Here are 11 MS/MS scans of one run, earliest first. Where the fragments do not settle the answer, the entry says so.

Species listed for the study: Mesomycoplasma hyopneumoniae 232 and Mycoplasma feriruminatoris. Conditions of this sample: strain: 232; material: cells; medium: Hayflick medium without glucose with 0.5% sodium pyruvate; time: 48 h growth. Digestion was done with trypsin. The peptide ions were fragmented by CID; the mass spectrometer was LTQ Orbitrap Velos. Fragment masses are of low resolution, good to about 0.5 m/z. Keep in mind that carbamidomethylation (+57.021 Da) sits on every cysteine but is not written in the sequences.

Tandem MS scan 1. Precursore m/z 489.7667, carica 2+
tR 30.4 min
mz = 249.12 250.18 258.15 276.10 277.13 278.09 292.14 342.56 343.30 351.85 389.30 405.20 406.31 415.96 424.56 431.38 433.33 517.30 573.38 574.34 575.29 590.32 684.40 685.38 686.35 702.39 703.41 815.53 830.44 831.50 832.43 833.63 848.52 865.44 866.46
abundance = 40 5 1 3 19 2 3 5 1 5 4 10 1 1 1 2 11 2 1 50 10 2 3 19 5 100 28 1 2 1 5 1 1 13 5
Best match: IYQGQIEK
Match probability: 99%
Next best: none close
Formula: C44H71N11O14; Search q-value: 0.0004; Species: Mesomycoplasma hyopneumoniae; Residues whose order the peaks leave open: G4-Q5
Interpreted peaks:
- y6+, 702.39
- y5+, 574.34
- a2+, 249.12
- b6+, 703.41
- b2+, 277.13
- b6-H2O+ or y6-NH3+, 685.38
- y7+, 865.44
- y7++, 433.33
- y5+ isotope, 575.29
- b3+, 405.20
- y6++, 351.85
- y7+ isotope, 866.46
- b7+, 832.43
- y3+, 389.30
- y6-H2O+, 684.40
- y2+, 276.10
- b5+, 590.32
- b7+ isotope, 833.63
- b3+ isotope, 406.31

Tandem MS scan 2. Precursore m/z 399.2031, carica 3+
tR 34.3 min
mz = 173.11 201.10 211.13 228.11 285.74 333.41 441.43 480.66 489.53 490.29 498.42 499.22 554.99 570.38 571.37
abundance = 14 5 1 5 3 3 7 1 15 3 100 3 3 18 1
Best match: SLNTDFEGGKK
Match probability: 90%
Next best: none close
Formula: C51H82N14O19; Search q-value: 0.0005; Species: Mesomycoplasma hyopneumoniae; Residues whose order the peaks leave open: T4-D5, F6-K11
Interpreted peaks:
- y9++, 498.42
- y9-H2O++, 489.53
- a2+, 173.11
- y8++, 441.43
- b2+, 201.10
- y6++, 333.41
- y10++, 554.99

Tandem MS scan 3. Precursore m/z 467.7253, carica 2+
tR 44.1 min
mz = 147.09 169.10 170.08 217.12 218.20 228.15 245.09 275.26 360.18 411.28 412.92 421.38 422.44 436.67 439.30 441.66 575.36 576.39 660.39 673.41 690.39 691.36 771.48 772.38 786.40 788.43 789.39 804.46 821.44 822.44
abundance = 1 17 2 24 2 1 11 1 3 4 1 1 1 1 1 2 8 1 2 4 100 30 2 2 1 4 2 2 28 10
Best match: IMDNWQK
Match probability: 99%
Next best: none close
Formula: C41H63N11O12S; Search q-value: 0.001; Species: Mesomycoplasma hyopneumoniae; Residues whose order the peaks leave open: N4-W5
Interpreted peaks:
- y5+, 690.39
- y5+ isotope, 691.36
- y6+, 821.44
- a2+, 217.12
- b2+, 245.09
- y6+ isotope, 822.44
- y4+, 575.36
- y6++, 411.28
- b6+, 788.43
- y5-NH3+, 673.41
- b3+, 360.18
- b6-NH3+, 771.48
- y6-NH3+, 804.46
- b6+ isotope, 789.39
- b5+, 660.39
- y4+ isotope, 576.39
- y2+, 275.26

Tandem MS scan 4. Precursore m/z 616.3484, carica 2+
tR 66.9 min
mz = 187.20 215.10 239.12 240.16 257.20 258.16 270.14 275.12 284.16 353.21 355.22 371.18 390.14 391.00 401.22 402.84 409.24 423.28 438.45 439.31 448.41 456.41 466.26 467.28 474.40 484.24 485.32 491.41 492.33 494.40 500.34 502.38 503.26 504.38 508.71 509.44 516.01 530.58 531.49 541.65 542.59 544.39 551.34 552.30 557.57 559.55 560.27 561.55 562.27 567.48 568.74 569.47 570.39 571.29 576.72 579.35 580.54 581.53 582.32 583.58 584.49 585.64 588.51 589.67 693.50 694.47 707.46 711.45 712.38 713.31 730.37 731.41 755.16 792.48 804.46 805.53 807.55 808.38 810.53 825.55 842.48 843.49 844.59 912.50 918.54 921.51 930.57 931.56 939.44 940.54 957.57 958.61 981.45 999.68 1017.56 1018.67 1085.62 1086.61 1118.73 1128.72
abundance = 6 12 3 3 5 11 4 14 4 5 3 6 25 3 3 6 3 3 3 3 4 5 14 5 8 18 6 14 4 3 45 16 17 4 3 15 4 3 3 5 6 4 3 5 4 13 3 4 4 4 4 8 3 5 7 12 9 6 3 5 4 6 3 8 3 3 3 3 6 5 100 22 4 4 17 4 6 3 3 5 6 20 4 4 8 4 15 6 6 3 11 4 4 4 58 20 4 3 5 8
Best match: LTSSLLNLDQK
Match probability: 99%
Next best: none close
Formula: C53H94N14O19; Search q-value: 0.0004; Species: Mesomycoplasma hyopneumoniae; Residues whose order the peaks leave open: L1-T2, L6-N7
Interpreted peaks:
- y6+, 730.37
- y9+, 1017.56
- y9-H2O++, 500.34
- y3+, 390.14
- y6+ isotope, 731.41
- y9+ isotope, 1018.67
- y7+, 843.49
- b5-H2O+, 484.24
- y4+, 503.26
- b5+, 502.38
- y8+, 930.57
- y9++, 509.44
- y2+, 275.12
- y8++, 466.26
- b2+, 215.10
- y2-NH3+, 258.16
- b9+, 957.57
- b9-H2O+, 939.44
- b4-H2O+, 371.18
- a2+, 187.20
- y8+ isotope, 931.56
- b8+, 842.48
- y7+ isotope, 844.59
- b9+ isotope, 958.61
- b10+, 1085.62
- y4+ isotope, 504.38
- b3-H2O+, 284.16
- y8-H2O+, 912.50
- y3+ isotope, 391.00
- b7-H2O+, 711.45
- b10+ isotope, 1086.61

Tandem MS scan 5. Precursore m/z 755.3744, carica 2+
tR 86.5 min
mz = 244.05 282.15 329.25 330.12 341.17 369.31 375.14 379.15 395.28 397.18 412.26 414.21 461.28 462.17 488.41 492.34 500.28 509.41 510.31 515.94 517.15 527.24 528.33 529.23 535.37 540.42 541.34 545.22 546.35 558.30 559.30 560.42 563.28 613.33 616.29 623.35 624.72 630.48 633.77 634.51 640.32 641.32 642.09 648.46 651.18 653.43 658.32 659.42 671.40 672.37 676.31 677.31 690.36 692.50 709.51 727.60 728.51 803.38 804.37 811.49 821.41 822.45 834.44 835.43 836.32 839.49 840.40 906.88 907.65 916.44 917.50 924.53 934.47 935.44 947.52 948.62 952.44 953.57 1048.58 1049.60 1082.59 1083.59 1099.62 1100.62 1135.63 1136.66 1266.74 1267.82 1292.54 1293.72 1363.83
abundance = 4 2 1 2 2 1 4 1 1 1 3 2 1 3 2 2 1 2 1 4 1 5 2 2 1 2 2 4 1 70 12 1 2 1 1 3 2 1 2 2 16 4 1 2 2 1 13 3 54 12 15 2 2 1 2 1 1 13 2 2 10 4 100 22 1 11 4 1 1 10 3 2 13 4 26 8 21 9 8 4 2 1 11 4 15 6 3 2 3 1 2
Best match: GWMSTLYLPNEAK
Match probability: 99%
Next best: none close
Formula: C69H104N16O20S; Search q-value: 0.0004; Species: Mesomycoplasma hyopneumoniae; Residues whose order the peaks leave open: G1-W2, P9-E11, A12-K13
Interpreted peaks:
- y7+, 834.44
- y5+, 558.30
- y6+, 671.40
- y8+, 947.52
- y7+ isotope, 835.43
- b8+, 952.44
- b6+, 676.31
- y10+, 1135.63
- b6-H2O+, 658.32
- b8-H2O+, 934.47
- y6+ isotope, 672.37
- y5+ isotope, 559.30
- b7+, 839.49
- b7-H2O+, 821.41
- b8+ isotope, 953.57
- y8+ isotope, 948.62
- y9+, 1048.58
- y10+ isotope, 1136.66
- b2+, 244.05
- b7+ isotope, 840.40
- b5-H2O+, 545.22
- b3+, 375.14
- y9-H2O++, 515.94
- b7-H2O+ isotope, 822.45
- y11+, 1266.74
- b4+, 462.17
- b6-H2O+ isotope, 659.42
- b11+, 1292.54
- b6+ isotope, 677.31
- y3-NH3+, 330.12
- a8+, 924.53
- y11+ isotope, 1267.82
- b11+ isotope, 1293.72
- b5-H2O+ isotope, 546.35

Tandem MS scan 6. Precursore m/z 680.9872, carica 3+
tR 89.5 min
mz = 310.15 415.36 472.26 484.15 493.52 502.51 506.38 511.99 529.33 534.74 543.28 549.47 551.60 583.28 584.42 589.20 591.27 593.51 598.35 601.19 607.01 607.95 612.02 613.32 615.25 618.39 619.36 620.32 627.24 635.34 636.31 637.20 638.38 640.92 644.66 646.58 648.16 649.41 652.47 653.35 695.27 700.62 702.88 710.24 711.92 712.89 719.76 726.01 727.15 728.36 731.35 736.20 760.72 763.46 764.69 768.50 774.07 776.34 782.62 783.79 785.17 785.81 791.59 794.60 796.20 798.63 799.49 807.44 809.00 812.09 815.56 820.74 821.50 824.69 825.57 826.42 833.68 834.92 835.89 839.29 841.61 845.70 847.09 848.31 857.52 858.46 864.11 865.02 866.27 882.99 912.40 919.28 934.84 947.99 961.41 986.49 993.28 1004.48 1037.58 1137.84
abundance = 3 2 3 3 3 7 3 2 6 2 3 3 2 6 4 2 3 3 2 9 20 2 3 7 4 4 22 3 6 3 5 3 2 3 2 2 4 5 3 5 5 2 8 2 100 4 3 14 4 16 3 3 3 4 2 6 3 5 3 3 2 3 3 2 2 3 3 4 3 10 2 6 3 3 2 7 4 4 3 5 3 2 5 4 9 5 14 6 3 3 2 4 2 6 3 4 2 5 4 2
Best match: VSTLAFSPYAFETDSDYK
Match probability: 99%
Next best: none close
Formula: C94H133N19O32; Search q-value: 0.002; Species: Mesomycoplasma hyopneumoniae; Residues whose order the peaks leave open: V1-A5, S7-A10, F11-E12, D14-K18
Interpreted peaks:
- y12++, 711.92
- b6+, 619.36
- y6+, 728.36
- y14-H2O++, 812.09
- y7+ or b16-H2O++, 857.52
- y12-H2O++, 702.88
- y5+, 627.24
- y8+, 1004.48
- b10+, 1037.58
- y8-H2O+, 986.49
- b6+ isotope, 620.32
- b5+, 472.26

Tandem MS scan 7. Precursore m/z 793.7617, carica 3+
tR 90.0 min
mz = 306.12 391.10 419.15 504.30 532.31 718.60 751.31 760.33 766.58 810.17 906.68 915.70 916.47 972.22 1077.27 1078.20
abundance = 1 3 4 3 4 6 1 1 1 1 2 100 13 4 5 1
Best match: EPPLIPISETHEAATWLLHPK
Match probability: 90%
Next best: none close
Formula: C111H171N27O31; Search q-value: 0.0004; Residues whose order the peaks leave open: E1-P2, P3-L4, P6-K21
Interpreted peaks:
- y16++, 915.70
- y19+++, 718.60
- y19++, 1077.27
- b4-H2O+, 419.15
- y17++, 972.22
- b5-H2O+, 532.31
- y16-H2O++, 906.68

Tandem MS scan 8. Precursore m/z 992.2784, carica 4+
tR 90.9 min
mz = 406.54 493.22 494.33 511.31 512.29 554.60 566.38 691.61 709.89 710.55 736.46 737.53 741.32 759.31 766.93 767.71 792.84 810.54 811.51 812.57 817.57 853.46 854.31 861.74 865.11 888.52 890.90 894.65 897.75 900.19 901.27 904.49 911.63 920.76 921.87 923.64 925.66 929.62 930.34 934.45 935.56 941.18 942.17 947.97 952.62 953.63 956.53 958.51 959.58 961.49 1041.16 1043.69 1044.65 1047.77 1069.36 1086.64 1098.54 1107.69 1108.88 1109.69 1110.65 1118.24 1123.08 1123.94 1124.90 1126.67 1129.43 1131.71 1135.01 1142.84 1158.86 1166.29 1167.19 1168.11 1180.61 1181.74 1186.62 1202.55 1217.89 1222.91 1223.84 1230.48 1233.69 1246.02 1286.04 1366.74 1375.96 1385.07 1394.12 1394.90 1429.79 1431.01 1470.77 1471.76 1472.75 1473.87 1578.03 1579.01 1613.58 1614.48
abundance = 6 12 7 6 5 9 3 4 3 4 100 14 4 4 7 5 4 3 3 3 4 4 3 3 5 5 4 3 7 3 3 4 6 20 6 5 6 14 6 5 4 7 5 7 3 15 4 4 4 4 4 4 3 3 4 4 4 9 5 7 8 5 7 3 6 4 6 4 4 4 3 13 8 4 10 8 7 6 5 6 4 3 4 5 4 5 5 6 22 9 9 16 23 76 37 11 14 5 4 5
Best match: TGIANSHLMAIAPTGSISYLSSCTPSLQPVVAPVEIRK
Match probability: 90%
Next best: none close
Formula: C174H289N47O54S2; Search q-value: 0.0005; Species: Mesomycoplasma hyopneumoniae; Residues whose order the peaks leave open: T1-I11, P13-I17, S18-Y19, L20-Q28, P29-V30, P33-K38
Interpreted peaks:
- y26++, 1394.12
- y27+++, 953.63
- b31++ or y30-H2O++, 1578.03
- y26+++, 929.62
- y21++, 1166.29
- b12+, 1180.61
- y10++, 554.60
- y10+, 1107.69
- b12+ isotope, 1181.74
- b11+, 1109.69
- y8+, 911.63
- y10+ isotope, 1108.88
- y19++, 1041.16
- y6+, 741.32
- y7+, 812.57

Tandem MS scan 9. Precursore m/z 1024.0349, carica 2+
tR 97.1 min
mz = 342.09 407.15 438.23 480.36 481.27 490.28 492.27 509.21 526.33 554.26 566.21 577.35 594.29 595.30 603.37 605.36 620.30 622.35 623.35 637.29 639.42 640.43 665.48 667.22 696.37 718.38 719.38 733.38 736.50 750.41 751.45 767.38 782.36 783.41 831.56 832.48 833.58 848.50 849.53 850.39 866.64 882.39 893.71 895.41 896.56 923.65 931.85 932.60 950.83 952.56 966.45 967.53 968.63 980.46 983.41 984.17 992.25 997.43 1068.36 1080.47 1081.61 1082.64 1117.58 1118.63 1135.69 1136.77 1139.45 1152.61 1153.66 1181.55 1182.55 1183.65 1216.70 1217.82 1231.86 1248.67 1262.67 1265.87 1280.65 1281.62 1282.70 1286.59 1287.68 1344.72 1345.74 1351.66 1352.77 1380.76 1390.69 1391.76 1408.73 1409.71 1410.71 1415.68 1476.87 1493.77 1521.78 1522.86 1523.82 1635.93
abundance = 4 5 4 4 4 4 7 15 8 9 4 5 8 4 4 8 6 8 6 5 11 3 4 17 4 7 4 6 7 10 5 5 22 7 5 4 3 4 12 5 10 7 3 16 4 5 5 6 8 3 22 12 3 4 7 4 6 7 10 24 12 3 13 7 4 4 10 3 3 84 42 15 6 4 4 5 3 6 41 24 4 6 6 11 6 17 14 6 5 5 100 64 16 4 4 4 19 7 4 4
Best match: IALNNIGAVTNALDLM[+15.9949]MEK
Match probability: 75%
Next best: IALNNIGAVTNALDLMM[+15.9949]EK [20%]
The doubt is over which residue is modified.
Species: Mesomycoplasma hyopneumoniae
Interpreted peaks (top candidate):
- y13+, 1408.73
- y10+, 1181.55
- y13+ isotope, 1409.71
- y10+ isotope, 1182.55
- y11+, 1280.65
- y9+, 1080.47
- y11+ isotope, 1281.62
- y8+, 966.45
- y6+, 782.36
- y14+, 1521.78
- y5+, 667.22
- y12+, 1351.66
- y7+, 895.41
- b5-NH3+, 509.21
- y12+ isotope, 1352.77
- b11+, 1081.61
- b9-NH3+, 849.53
- b6+, 639.42
- b8-NH3+, 750.41
- b9+ or y16-H2O++, 866.64
- y4+, 554.26
- b6-NH3+, 622.35
- b5+, 526.33
- y6+ isotope, 783.41
- y14+ isotope, 1522.86
- b13+, 1265.87
- b14+, 1380.76
- b13-NH3+, 1248.67
- b9-NH3+ isotope, 850.39
- b8-NH3+ isotope, 751.45
- y13-H2O+, 1390.69
- y3+, 407.15
- b8+, 767.38
- b12-NH3+, 1135.69
- y7+ isotope, 896.56
- b9-H2O+, 848.50
- y15+, 1635.93
- b15-NH3+, 1476.87
- b12-NH3+ isotope, 1136.77
- b15+, 1493.77
- b7+, 696.37
- b12+, 1152.61
- y11-H2O+, 1262.67
- b11+ isotope, 1082.64
- b6+ isotope, 640.43

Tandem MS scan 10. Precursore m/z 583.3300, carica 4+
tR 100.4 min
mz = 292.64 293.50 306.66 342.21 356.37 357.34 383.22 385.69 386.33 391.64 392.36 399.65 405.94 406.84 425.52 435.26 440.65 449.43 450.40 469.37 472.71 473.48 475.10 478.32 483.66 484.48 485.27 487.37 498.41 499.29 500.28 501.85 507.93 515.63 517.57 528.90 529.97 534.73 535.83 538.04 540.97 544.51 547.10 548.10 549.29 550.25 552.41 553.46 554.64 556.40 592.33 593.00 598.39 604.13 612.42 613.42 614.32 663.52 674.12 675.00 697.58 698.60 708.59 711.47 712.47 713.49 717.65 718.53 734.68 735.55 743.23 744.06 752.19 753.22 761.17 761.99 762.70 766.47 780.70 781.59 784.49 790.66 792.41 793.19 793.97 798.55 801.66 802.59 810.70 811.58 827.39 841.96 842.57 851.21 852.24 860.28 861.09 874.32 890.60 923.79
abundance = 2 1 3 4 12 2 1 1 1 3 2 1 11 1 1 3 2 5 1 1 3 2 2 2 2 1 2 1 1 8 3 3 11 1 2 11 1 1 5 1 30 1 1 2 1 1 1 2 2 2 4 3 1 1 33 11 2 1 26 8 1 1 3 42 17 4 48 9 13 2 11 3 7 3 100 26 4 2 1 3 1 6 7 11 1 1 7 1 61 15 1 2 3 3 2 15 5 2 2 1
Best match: NRDILVVSSYLDELKPIIDK
Match probability: 99%
Next best: none close
Formula: C105H176N26O33; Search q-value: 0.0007; Species: Mesomycoplasma hyopneumoniae; Residues whose order the peaks leave open: N1-I4, L11-K20
Interpreted peaks:
- y13++, 761.17
- y14++, 810.70
- y12++, 717.65
- b6+, 711.47
- b5+, 612.42
- y14+++, 540.97
- y11++, 674.12
- b6+ isotope, 712.47
- y15++, 860.28
- b6++, 356.37
- b7++, 405.94
- y13+++, 507.93
- b5+ isotope, 613.42
- b4+, 499.29
- y10++, 592.33
- b4+ isotope, 500.28

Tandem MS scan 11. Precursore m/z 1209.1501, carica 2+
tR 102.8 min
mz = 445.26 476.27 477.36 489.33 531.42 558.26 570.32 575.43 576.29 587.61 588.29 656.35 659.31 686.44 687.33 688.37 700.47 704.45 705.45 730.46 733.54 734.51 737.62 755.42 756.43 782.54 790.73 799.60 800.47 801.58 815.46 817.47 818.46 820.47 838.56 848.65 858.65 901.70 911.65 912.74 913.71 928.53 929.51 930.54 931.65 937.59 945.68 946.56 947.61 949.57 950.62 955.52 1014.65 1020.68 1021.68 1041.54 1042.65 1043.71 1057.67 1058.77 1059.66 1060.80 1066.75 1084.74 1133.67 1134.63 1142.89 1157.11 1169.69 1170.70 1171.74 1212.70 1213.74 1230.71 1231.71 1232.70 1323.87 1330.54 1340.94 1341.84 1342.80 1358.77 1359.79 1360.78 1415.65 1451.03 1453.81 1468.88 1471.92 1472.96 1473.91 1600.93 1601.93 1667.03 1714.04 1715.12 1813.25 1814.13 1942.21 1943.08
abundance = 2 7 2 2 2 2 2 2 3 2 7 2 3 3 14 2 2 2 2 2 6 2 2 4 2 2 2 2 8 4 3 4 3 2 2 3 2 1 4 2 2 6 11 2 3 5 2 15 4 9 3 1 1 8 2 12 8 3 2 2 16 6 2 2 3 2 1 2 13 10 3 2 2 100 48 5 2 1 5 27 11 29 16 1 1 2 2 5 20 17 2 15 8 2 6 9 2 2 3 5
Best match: QLSEFVLELQPLATDSAVTVEK
Match probability: 99%
Next best: none close
Formula: C108H177N25O37; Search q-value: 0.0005; Species: Mesomycoplasma hyopneumoniae; Residues whose order the peaks leave open: Q1-V6, T14-D15, S16-A17, T19-K22
Interpreted peaks:
- y12+, 1230.71
- y12+ isotope, 1231.71
- y13+, 1358.77
- y13-NH3+, 1341.84
- y14+, 1471.92
- y14+ isotope, 1472.96
- b9+, 1059.66
- y13+ isotope, 1359.79
- y15+, 1600.93
- b8+, 946.56
- b6-NH3+, 687.33
- b10-H2O+, 1169.69
- b9-H2O+, 1041.54
- b8-NH3+, 929.51
- y13-NH3+ isotope, 1342.80
- y9+, 949.57
- b7-NH3+, 800.47
- y15+ isotope, 1601.93
- y10+, 1020.68
- y4+, 476.27
- b5-NH3+, 588.29
- b9+ isotope, 1060.80
- y16+, 1714.04
- y7+, 733.54
- b8-H2O+, 928.53
- b13+, 1468.88
- y18-NH3+, 1943.08
- b7-NH3+ isotope, 801.58
- b7+, 817.47
- b8+ isotope, 947.61
- y9-H2O+, 931.65
- y9+ isotope, 950.62
- y11+, 1133.67
- b6-H2O+, 686.44
- b15-H2O+, 1667.03
- b6+, 704.45
- y5+, 575.43
- y10+ isotope, 1021.68
- b6-NH3+ isotope, 688.37
- y12-H2O+, 1212.70
- b8-NH3+ isotope, 930.54
- b7-H2O+, 799.60
- y11+ isotope, 1134.63
- y4+ isotope, 477.36
- y7+ isotope, 734.51